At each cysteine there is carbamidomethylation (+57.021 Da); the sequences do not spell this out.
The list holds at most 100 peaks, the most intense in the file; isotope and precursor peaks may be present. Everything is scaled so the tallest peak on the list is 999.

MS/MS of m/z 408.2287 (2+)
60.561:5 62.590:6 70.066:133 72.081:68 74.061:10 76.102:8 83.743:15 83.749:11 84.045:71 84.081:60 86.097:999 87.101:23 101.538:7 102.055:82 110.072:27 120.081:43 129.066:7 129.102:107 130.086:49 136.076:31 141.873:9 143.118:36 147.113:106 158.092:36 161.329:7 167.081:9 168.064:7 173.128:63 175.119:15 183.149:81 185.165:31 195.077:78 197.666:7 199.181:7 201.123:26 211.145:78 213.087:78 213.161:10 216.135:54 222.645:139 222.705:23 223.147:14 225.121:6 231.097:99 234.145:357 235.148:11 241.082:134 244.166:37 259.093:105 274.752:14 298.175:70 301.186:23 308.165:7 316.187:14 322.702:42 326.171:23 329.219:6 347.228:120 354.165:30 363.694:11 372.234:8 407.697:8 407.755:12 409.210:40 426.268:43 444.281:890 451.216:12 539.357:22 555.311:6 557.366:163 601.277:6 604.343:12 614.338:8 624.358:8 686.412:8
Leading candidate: EELPLSK [almost certain, 98%]
Mods: none | Formula: C36H62N8O13 | Precursor error: -1.0 ppm | Intensity explained: 83% | Cleavages seen: 6 of 6 | Neutral mass: 814.443 Da | Residues the ladder does not order: none
Annotated peaks:
| m/z | ion |
|---|---|
| 70.066 | immonium P |
| 84.045 | immonium E-H2O |
| 84.081 | immonium K-NH3 |
| 86.097 | immonium L/I |
| 87.101 | immonium L/I 13C |
| 102.055 | a_1+ |
| 129.102 | y_1-H2O+ |
| 130.086 | y_1-NH3+ |
| 147.113 | y_1+ |
| 173.128 | int. LS-CO |
| 183.149 | int. LP-CO |
| 201.123 | int. LS |
| 211.145 | int. LP |
| 216.135 | y_2-H2O+ |
| 222.645 | y_4++ |
| 223.147 | y_4++ 13C |
| 231.097 | a_2+ |
| 234.145 | y_2+ |
| 235.148 | y_2+ 13C |
| 241.082 | b_2-H2O+ |
| 259.093 | b_2+ |
| 298.175 | int. PLS |
| 329.219 | y_3-H2O+ |
| 347.228 | y_3+ |
| 354.165 | b_3-H2O+ |
| 426.268 | y_4-H2O+ |
| 444.281 | y_4+ |
| 451.216 | b_4-H2O+ |
| 539.357 | y_5-H2O+ |
| 557.366 | y_5+ |
| 686.412 | y_6+ |

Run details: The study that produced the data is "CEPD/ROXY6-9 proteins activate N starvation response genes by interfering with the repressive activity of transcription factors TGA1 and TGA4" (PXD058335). This sample is of Arabidopsis thaliana origin. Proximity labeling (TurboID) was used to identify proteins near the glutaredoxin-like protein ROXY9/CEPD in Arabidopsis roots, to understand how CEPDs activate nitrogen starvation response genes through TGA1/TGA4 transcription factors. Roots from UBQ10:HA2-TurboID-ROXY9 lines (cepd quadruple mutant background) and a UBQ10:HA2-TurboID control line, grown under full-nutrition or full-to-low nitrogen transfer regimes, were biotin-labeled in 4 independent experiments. Conditions of this sample: strain: Col-0; material: root; treatment: biotin 150 µM, 1 h; extract: streptavidin pull-down of biotinylated proteins. Protease: trypsin. Which instrument? Q Exactive HF. The software merged each recognised isotope cluster into one peak at charge 1.